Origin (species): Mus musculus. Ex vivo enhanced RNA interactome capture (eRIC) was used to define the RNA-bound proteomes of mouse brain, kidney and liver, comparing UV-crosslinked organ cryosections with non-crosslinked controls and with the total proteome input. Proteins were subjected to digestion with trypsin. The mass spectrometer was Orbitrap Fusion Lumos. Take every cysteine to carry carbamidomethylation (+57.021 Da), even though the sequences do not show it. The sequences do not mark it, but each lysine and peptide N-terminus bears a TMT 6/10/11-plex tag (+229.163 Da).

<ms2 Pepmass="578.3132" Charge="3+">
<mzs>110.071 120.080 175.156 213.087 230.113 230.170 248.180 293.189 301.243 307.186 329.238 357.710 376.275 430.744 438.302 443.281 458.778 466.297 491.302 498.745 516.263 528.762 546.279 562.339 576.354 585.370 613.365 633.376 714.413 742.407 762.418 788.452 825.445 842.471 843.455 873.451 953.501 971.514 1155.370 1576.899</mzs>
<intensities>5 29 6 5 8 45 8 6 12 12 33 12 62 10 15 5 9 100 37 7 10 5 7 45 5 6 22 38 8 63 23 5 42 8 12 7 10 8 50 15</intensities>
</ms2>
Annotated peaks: y1 = 376.275, y2 = 491.302, y3 = 562.339, y4 = 633.376, y5 = 762.418, b1 = 329.238, b2 = 466.297, b3 = 613.365, b3^2 = 307.186, b4 = 742.407, b5 = 843.455, b6 = 971.514, y6-17 = 873.451, b5-18 = 825.445, b6-18 = 953.501, a1 = 301.243, a2 = 438.302, a3 = 585.370, a4 = 714.413, internal TQ = 230.113, imm(H) = 110.071, imm(F) = 120.080, whole tag = 230.170
Leading candidate: VHFETQEAADK (0.99)
Modified residues: only the fixed ones; Formula: C71[13C]8H123N17[15N]2O24; Monoisotopic mass: 1731.9197 Da; From protein: Polyadenylate-binding protein (Pabpc4, Q6PHQ9); Organism: Mus musculus; Precursor neutral mass: 1731.918 Da; Peptide ends: one end was not made by the enzyme; Order taken from the database: none